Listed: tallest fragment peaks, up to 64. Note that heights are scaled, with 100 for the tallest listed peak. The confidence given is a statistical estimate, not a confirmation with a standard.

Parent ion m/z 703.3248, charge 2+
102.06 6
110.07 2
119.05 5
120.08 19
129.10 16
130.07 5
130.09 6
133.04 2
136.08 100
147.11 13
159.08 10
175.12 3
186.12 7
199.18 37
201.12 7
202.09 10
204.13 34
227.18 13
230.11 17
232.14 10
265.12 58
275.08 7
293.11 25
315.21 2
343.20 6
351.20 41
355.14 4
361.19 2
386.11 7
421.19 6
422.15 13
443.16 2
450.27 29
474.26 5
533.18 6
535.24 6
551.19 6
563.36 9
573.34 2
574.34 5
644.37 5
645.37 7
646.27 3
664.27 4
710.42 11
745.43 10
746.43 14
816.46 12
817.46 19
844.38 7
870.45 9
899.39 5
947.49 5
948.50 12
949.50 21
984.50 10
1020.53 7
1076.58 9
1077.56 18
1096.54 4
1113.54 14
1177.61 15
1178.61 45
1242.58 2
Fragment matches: 147.11 is y1 +K | 204.13 is y2 +G | 351.20 is y3 +F | 450.27 is y4 +V | 563.36 is y5 +I | 710.42 is y6 +F | 870.45 is y7 +C(cam) | 984.50 is y8 +N | 1113.54 is y9 +E | 1242.58 is y10 +E | 293.11 is b2 +YE | 129.10 is y1-H2O | 130.09 is y1-NH3 | 186.12 is y2-H2O | 265.12 is a2 | 275.08 is NC(cam) internal | 421.19 is C(cam)FI internal | 422.15 is NC(cam)F internal | 535.24 is NC(cam)FI internal | 551.19 is ENC(cam)F internal | 102.06 is imm(E) | 120.08 is imm(F) | 133.04 is imm(C(cam)) | 136.08 is imm(Y)
Candidate peptides:
  YEENC(cam)FIVFGK | 99%
Modifications: carbamidomethylation on C5 | Theoretical neutral mass: 1404.6384 Da | Cleavages seen: 10 of 10 | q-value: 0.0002 | Taxon: Clostridioides difficile
Another precursor seems to contribute: LITGAMATAVIEGR, charge 2, m/z 701.88; its peaks: 175.12 is y1 | 227.18 is b2 | 232.14 is y2 | 361.19 is y3 | 573.34 is y5 | 644.37 is y6 | 816.46 is y8 | 947.49 is y9

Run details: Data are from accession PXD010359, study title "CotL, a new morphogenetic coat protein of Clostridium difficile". Sample: Clostridioides difficile 630. The sample: strain: 630; material: spores; extract: total spore proteins, urea 8 M. Protein digestion was performed with trypsin. For these measurements the instrument was Q Exactive HF and fragmentation was done by HCD.